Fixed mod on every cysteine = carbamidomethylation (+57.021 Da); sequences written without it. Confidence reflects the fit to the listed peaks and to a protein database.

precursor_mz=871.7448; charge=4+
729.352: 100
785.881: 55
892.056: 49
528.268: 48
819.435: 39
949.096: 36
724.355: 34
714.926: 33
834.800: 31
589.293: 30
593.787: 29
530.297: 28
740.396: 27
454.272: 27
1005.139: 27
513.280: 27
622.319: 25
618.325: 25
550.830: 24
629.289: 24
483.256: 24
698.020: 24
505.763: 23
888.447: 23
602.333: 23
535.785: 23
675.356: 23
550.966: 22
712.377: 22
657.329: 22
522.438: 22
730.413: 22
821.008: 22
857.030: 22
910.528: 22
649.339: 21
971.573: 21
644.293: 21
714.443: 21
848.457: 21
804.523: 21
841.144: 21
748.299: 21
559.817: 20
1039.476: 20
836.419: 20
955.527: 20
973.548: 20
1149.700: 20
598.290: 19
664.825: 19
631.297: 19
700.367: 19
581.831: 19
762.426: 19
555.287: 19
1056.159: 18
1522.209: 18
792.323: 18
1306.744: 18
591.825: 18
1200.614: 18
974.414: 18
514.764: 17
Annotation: none made
Peptide: not identified
Precursor neutral mass: 3482.950 Da

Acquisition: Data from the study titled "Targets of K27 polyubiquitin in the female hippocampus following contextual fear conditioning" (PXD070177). Material from Rattus norvegicus was analysed. The sample: strain: Sprague-Dawley; material: dorsal hippocampus CA1; extract: K27 polyubiquitin immunoprecipitation; sex: female. Protease used: trypsin. The instrument was Bruker Daltonics timsTOF series.